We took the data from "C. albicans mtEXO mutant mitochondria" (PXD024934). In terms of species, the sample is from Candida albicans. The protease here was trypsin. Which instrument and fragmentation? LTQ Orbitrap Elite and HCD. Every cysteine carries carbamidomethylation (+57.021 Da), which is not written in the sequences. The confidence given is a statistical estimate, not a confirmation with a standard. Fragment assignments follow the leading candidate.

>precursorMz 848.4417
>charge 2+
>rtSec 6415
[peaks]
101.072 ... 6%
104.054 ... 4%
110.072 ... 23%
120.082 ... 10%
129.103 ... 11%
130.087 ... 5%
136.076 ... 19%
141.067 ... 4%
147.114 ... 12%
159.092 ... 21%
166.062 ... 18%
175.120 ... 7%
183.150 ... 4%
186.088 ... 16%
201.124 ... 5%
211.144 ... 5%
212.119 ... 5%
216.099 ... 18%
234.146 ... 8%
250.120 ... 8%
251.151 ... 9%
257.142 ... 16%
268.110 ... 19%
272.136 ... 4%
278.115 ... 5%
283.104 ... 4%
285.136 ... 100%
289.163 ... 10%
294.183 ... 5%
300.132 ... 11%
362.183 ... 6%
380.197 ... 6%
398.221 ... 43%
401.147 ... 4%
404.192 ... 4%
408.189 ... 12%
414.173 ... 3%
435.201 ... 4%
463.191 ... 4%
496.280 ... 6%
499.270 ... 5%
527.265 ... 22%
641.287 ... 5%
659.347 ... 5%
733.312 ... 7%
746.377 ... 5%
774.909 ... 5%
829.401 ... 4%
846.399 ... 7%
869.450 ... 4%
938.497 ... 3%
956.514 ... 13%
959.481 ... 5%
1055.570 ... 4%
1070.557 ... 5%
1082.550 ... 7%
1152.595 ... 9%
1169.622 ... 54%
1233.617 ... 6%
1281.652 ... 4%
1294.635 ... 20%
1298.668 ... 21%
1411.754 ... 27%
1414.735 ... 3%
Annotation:
m/z 289.163: y2 +RN
m/z 404.192: y3 +D
m/z 733.312: y6 +AEE
m/z 846.399: y7 +I
m/z 959.481: y8 +L
m/z 1169.622: y10 +PL
m/z 1298.668: y11 +E
m/z 1411.754: y12 +L
m/z 774.909: y13^2 +H
m/z 285.136: b2 +FH
m/z 398.221: b3 +L
m/z 527.265: b4 +E
m/z 272.136: y2-NH3
m/z 1152.595: y10-NH3
m/z 257.142: a2
m/z 499.270: a4
m/z 183.150: internal-PL-CO
m/z 211.144: internal-PL
m/z 251.151: internal-HL
m/z 362.183: internal-HLE-H2O
m/z 380.197: internal-HLE
m/z 110.072: imm(H)
m/z 120.082: imm(F)
First choice: FHLEPLLIAEEDRN
Confidence in the match: 99%
Alternative assignments: none in contention
Modified residues: none
Formula: C76H118N20O24
Calculated monoisotopic mass: 1694.8628 Da
Backbone bonds with an ion: 9 of 13
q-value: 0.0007
From protein: NADH dehydrogenase [ubiquinone] 1 alpha subcomplex subunit 13 (CAALFM_C108080CA, A0A1D8PE69)
Position in protein: 63-76
Specificity: one end was not made by the enzyme
Residues whose order the peaks leave open: P5-L6, A9-E11, R13-N14